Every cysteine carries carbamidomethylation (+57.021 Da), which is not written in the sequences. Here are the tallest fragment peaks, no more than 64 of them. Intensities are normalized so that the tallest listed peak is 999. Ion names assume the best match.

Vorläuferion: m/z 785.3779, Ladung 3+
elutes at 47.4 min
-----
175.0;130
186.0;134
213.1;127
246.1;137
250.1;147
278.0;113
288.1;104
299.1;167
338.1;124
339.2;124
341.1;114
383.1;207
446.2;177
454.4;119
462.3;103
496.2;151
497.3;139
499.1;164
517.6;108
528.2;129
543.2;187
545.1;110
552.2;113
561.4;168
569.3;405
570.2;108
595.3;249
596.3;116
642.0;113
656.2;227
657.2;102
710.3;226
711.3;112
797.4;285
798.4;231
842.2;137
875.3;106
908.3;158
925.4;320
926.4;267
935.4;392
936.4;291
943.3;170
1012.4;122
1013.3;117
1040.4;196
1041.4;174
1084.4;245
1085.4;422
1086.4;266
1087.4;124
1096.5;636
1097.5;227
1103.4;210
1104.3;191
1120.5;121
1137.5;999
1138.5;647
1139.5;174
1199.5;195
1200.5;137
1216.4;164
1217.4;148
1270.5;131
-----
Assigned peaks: 175.0 = y1; 246.1 = y2; 383.1 = y3; 496.2 = y4; 595.3 = y5; 710.3 = y6; 797.4 = y7; 925.4 = y8; 1040.4 = y9; 1137.5 = y10; 569.3 = y10 2+; 278.0 = b2; 528.2 = b4; 656.2 = b5; 1103.4 = b8; 552.2 = b8 2+; 1216.4 = b9; 1085.4 = b8-H2O; 250.1 = a2; 1120.5 = y18 2+ or y10-NH3; 596.3 = y5 iso1; 711.3 = y6 iso1; 1138.5 = y10 iso1; 1217.4 = b9 iso1
Candidate peptides:
  NYLHQWTCLPDQSDVIHAR selected as M+1 (fairly high)
Mods: only the fixed ones
Theoretical neutral mass: 2352.1069 Da
Matched intensity: 46%
Measured neutral mass: 2353.112 Da (M+1 peak)
Order not shown by the fragments: N1-Y2, L3-H4, W6-C8

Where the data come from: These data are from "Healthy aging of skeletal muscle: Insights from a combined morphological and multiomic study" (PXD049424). Material from Homo sapiens was analysed. Experimental condition: material: skeletal muscle biopsy; clinical group: healthy (no neuromuscular disorder); extract: whole tissue protein lysate, tryptic digest. The proteins had been digested by trypsin. Spectra were recorded on Orbitrap Fusion Lumos using HCD fragmentation. MS2 resolution: low (0.5 m/z tolerance).